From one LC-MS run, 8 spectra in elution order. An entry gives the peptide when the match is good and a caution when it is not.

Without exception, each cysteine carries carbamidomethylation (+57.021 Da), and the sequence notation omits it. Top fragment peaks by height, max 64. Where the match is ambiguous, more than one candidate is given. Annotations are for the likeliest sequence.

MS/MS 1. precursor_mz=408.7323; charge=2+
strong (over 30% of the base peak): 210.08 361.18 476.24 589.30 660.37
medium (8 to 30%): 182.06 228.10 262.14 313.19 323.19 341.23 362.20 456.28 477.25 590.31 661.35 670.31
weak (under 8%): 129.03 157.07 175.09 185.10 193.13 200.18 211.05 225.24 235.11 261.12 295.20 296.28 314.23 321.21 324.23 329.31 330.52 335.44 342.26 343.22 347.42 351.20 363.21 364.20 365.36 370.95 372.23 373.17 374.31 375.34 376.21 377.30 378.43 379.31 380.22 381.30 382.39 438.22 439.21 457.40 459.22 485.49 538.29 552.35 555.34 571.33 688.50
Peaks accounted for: 175.09 (y1 +R), 262.14 (y2 +S), 361.18 (y3 +V), 476.24 (y4 +D), 589.30 (y5 +L), 660.37 (y6 +A), 228.10 (b2 +[+27.9949]-KA), 341.23 (b3 +L), 456.28 (b4 +D), 555.34 (b5 +V), 343.22 (y3-H2O), 459.22 (y4-NH3), 571.33 (y5-H2O), 210.08 (b2-H2O), 323.19 (b3-H2O), 438.22 (b4-H2O), 538.29 (b5-NH3), 129.03 (a1), 200.18 (a2), 313.19 (a3), 362.20 (y3 13C), 457.40 (b4 13C), 477.25 (y4 13C), 590.31 (y5 13C), 661.35 (y6 13C)
Peptide call: [+27.9949]-KALDVSR
Reliability: 0.80
Other contenders: K[+27.9949]ALDVSR, 0.05
The peaks do not settle the modification site.

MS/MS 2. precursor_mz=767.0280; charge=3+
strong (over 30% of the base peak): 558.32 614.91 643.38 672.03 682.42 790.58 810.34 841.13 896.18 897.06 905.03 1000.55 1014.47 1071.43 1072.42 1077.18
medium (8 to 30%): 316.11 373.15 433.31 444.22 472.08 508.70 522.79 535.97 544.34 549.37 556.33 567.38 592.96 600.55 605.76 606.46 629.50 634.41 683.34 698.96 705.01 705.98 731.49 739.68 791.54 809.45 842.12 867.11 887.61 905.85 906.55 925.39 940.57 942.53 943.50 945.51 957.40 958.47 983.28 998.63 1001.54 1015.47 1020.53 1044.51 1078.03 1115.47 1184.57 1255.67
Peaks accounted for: 567.38 (y4), 682.42 (y5 +D), 810.34 (y6 +Q), 957.40 (y7 +F), 1014.47 (y8 +G), 1071.43 (y9 +G), 1184.57 (y10 +L), 592.96 (y10++), 1255.67 (y11 +A), 998.63 (y19++), 945.51 (b10), 1044.51 (b11 +V), 522.79 (b11++), 1115.47 (b12 +A), 558.32 (b12++), 614.91 (b13++ +L), 643.38 (b14++ +G), 672.03 (b15++ +G), 809.45 (b17++ +FQ), 940.57 (b19++ +DF), 1020.53 (b20++ +C), 1077.18 (b21++ +L), 605.76 (b13-H2O++), 634.41 (b14-H2O++), 867.11 (b18++ or y16-H2O++), 683.34 (y5 13C), 958.47 (y7 13C), 1015.47 (y8 13C), 1072.42 (y9 13C)
Peptide call: M[+15.9949]GVGMGTHSAVALGGFQDFCLK
Reliability: 0.80
Other contenders: MGVGM[+15.9949]GTHSAVALGGFQDFCLK, 0.20
The peaks do not settle the modification site.

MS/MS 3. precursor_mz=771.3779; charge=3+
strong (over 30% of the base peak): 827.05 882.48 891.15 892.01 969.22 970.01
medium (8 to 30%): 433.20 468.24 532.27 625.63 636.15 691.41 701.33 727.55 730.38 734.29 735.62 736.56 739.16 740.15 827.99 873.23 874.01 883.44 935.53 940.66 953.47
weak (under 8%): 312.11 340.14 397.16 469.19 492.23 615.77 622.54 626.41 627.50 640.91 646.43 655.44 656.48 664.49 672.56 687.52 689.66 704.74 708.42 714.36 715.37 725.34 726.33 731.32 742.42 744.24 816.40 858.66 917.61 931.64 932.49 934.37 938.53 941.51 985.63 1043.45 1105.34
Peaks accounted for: 935.53 (y8), 468.24 (y8++), 625.63 (y11++ +TTI), 691.41 (y12++ +M), 827.05 (y15++ +TGL), 891.15 (y16++ +Q), 940.66 (y17++ +V), 433.20 (b4), 532.27 (b5 +V), 969.22 (y18++ or b18++)
Peptide call: [+42.0106]-EGFGVQTGLMTTIHSYTATQK
Reliability: 0.35

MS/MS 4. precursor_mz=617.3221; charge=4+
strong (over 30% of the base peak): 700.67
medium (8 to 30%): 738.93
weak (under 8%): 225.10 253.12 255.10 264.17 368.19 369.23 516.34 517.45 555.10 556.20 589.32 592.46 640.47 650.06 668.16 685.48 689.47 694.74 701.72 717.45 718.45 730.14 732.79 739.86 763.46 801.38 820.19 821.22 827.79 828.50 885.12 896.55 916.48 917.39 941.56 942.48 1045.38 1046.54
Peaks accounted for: 916.48 (y9), 640.47 (y12++ +PHE), 668.16 (y18+++), 700.67 (y19+++ +P), 738.93 (y20+++ +D), 253.12 (b2 +[+26.0157]-LL), 368.19 (b3 +D), 941.56 (b8), 225.10 (a2), 369.23 (b3 13C), 917.39 (y9 13C), 942.48 (b8 13C)
Peptide call: [+26.0157]-LLDPPLHEFVPHEDAAQAELAK
Reliability: 0.85

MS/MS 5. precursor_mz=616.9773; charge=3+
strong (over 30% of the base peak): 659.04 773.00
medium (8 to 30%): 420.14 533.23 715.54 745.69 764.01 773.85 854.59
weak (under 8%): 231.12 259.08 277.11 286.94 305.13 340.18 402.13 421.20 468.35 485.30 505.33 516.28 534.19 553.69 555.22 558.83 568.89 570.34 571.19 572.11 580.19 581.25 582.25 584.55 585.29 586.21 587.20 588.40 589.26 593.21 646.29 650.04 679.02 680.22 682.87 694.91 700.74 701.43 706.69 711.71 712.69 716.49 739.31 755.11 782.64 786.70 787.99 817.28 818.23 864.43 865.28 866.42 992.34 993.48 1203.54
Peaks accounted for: 485.30 (y3 +FYR), 586.21 (y4 +T), 701.43 (y5 +D), 864.43 (y6 +Y), 553.69 (y8++ +NK), 1203.54 (y9 +P), 659.04 (y10++ +I), 715.54 (y11++ +I), 773.00 (y12++ +D), 854.59 (y13++ +Y), 305.13 (b2 +[+42.0106]-VY), 420.14 (b3 +D), 533.23 (b4 +I), 646.29 (b5 +I), 682.87 (b11++), 764.01 (y12-H2O++), 277.11 (a2), 421.20 (b3 13C), 534.19 (b4 13C)
Peptide call: [+42.0106]-VYDIIPNKYDTFYR
Reliability: 0.85

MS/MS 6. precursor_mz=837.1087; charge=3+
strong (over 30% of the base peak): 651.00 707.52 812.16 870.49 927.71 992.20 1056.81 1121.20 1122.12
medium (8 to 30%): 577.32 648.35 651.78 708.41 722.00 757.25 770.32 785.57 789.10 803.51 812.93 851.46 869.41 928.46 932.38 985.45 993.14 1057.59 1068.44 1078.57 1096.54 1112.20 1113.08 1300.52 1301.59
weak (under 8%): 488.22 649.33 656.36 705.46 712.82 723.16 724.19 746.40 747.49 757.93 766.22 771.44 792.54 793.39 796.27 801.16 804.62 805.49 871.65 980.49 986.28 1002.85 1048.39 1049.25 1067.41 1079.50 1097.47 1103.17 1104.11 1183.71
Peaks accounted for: 577.32 (y5), 648.35 (y6 +A), 932.38 (y8 +FH), 1300.52 (y12), 651.00 (y12++), 707.52 (y13++ +L), 757.25 (y14++ +V), 870.49 (y16++ +VQ), 927.71 (y17++ +N), 992.20 (y18++ +E), 1056.81 (y19++ +E), 1121.20 (y20++ +E), 656.36 (b5), 770.32 (b6 +N), 869.41 (b7 +V), 1096.54 (b9 +QV), 812.16 (y15-H2O++), 1112.20 (y20-H2O++), 851.46 (b7-H2O), 980.49 (b8-NH3), 1078.57 (b9-H2O), 785.57 (y7 or y21+++), 771.44 (b6 13C), 1097.47 (b9 13C), 1301.59 (y12 13C)
Peptide call: [+42.0106]-LLEEENVQVLPGTIFHAPGFTR
Reliability: 0.65

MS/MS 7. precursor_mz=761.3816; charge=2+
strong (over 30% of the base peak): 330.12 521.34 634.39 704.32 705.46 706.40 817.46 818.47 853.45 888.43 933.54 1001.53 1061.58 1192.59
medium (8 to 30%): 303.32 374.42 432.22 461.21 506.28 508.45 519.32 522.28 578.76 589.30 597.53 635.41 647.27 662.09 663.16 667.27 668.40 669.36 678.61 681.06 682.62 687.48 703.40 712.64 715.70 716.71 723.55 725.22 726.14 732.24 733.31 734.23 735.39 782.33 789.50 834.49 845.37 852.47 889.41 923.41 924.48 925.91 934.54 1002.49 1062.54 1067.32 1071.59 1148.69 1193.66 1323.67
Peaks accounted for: 303.32 (y3 +GAR), 521.34 (y5 +FA), 634.39 (y6 +I), 705.46 (y7 +A), 818.47 (y8 +I), 933.54 (y9 +D), 1061.58 (y10 +Q), 1192.59 (y11 +M), 1323.67 (y12 +M), 330.12 (b3 +[+26.0157]-TAM), 461.21 (b4 +M), 589.30 (b5 +Q), 704.32 (b6 +D), 817.46 (b7 +I), 888.43 (b8 +A), 1001.53 (b9 +I), 1148.69 (b10 +F), 522.28 (y5 13C), 635.41 (y6 13C), 706.40 (y7 13C), 889.41 (b8 13C), 934.54 (y9 13C), 1002.49 (b9 13C), 1062.54 (y10 13C), 1193.66 (y11 13C)
Peptide call: [+26.0157]-TAMMQDIAIFAGAR
Reliability: 0.90

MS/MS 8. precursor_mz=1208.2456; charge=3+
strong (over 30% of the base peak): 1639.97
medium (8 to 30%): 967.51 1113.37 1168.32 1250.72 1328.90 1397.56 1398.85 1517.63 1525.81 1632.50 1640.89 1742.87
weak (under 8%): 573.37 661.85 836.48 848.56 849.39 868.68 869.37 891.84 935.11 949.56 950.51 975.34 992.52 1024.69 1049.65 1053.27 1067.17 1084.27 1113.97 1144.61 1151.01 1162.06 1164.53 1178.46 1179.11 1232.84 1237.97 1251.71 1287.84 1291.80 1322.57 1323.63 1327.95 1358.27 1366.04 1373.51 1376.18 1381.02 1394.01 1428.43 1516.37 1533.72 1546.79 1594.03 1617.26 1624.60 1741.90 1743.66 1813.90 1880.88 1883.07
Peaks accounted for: 849.39 (y7), 1049.65 (y9 +VT), 1742.87 (y14), 1113.37 (y19++), 1328.90 (y23++), 967.51 (b10), 1250.72 (b13 +PSV), 1397.56 (b14 +F), 1880.88 (b19), 1287.84 (b24++), 1639.97 (b30++), 1376.18 (y24-H2O++), 836.48 (b9-H2O), 949.56 (b10-H2O), 1525.81 (b28++ or y27++), 1251.71 (b13 13C)
Peptide call: GGIFPTPPSLPSVFPESAVCCVNCVTFEN[+0.9840]LPTK
Reliability: 0.70
Other contenders: GGIFPTPPSLPSVFPESAVCCVN[+0.9840]CVTFENLPTK, 0.10
The peaks do not settle the modification site.

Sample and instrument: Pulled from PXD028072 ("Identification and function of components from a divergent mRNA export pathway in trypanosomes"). Sample from Trypanosoma cruzi Dm28c. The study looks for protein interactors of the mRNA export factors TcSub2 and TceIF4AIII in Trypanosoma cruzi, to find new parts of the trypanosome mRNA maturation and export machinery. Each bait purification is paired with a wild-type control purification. Experimental condition: strain: Dm28c; treatment: pull-down bait TcSub2. Proteolysis: trypsin. These spectra were measured on LTQ Orbitrap XL ETD. Fragment tolerance: 0.5 m/z.